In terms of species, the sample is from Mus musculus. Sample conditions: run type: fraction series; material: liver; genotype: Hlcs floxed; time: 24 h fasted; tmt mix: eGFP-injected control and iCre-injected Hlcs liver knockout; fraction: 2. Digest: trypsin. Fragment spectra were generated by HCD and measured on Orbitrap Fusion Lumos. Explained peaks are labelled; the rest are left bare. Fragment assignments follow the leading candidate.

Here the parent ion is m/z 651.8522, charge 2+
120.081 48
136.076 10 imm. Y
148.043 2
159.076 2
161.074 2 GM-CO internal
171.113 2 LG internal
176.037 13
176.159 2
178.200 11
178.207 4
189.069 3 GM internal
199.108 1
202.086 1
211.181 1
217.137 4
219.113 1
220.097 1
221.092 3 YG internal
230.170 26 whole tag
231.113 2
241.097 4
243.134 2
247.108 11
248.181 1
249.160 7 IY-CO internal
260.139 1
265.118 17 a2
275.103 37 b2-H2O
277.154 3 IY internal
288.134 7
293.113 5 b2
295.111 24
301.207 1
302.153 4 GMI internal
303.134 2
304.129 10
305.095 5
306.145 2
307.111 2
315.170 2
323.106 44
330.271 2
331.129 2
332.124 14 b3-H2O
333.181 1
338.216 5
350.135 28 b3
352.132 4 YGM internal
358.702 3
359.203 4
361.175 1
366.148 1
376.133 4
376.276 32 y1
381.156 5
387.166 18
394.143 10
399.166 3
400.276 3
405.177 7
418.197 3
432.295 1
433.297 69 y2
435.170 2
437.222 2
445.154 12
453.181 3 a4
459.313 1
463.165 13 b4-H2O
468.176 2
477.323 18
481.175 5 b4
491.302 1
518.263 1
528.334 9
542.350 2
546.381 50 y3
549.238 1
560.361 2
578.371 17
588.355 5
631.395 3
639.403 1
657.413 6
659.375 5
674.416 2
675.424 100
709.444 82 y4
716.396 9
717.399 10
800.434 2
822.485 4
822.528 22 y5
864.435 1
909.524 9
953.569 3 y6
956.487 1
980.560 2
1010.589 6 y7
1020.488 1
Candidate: EYGMIYLGK(tmt)
How sure: very high
PTMs: a TMT 6/10/11-plex tag on K9
Error: +0.5 ppm
Explained intensity: 47%
Cleavages seen: 7 of 8
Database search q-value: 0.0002
Protein: Staphylococcal nuclease domain-containing protein 1 (Snd1, Q78PY7)
Protein's organism: Mus musculus
Precursor neutral mass: 1301.690 Da
Order not shown by the fragments: E1-Y2